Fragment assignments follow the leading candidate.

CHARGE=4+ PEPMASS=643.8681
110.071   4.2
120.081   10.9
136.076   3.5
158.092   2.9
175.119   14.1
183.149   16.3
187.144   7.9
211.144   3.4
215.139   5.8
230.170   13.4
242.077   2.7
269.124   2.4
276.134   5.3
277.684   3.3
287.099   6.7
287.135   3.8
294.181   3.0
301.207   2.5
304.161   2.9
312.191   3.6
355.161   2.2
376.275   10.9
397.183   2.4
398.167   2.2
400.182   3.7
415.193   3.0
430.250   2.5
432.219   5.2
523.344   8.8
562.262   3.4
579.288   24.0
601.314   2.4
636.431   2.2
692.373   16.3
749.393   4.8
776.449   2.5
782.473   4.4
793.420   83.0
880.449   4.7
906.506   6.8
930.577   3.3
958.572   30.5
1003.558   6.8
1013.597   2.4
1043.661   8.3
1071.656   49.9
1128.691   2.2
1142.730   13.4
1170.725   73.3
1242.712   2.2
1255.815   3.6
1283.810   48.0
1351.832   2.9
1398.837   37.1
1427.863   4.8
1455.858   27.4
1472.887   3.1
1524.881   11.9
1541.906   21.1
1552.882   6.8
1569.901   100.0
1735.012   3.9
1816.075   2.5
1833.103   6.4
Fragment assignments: 175.119 [y1 +R] | 304.161 [y2 +E] | 432.219 [y3 +Q] | 579.288 [y4 +F] | 692.373 [y5 +I] | 793.420 [y6 +T] | 906.506 [y7 +I] | 1003.558 [y8 +P] | 301.207 [b1 +[+229.1629]-A] | 430.250 [b2 +E] | 601.314 [b4 +NG] | 958.572 [b5 +K[+229.1629]] | 1071.656 [b6 +L] | 1170.725 [b7 +V] | 1283.810 [b8 +I] | 1398.837 [b9 +N[+0.9840]] | 1455.858 [b10 +G] | 1569.901 [b11 +N] | 158.092 [y1-NH3] | 287.135 [y2-NH3] | 415.193 [y3-NH3] | 562.262 [y4-NH3] | 1552.882 [b11-NH3] | 776.449 [b11-H2O++] | 930.577 [a5] | 1043.661 [a6] | 1142.730 [a7] | 1255.815 [a8] | 1427.863 [a10] | 1541.906 [a11] | 183.149 [int. PI-CO] | 187.144 [int. IT-CO] | 211.144 [int. PI] | 215.139 [int. IT] | 269.124 [int. GNP] | 276.134 [int. FQ] | 287.099 [int. N[+0.9840]GN] | 294.181 [int. PIT-H2O] | 312.191 [int. PIT] | 400.182 [int. IN[+0.9840]GN] | 120.081 [F immonium] | 230.170 [intact tag]
Sequence: [+229.1629]-AENGK[+229.1629]LVIN[+0.9840]GNPITIFQER (high)
Molecular formula: C109[13C]8H192N28[15N]2O34; Precursor error: +0.3 ppm; Matched intensity: 88%; Bonds covered: 17 of 18; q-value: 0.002; Species: Homo sapiens; Observed mass: 2571.443 Da

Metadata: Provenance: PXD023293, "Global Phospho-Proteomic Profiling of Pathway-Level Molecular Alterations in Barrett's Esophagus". Sample source (organism): Homo sapiens. Sample conditions: material: esophageal biopsy; multiplexed: Barrett's esophagus, paired adjacent normal and non-Barrett's control biopsies. Protein cleavage by trypsin. The mass spectrometer used for acquisition was Q Exactive HF-X. Note that fragments of known charge are reported as if singly charged.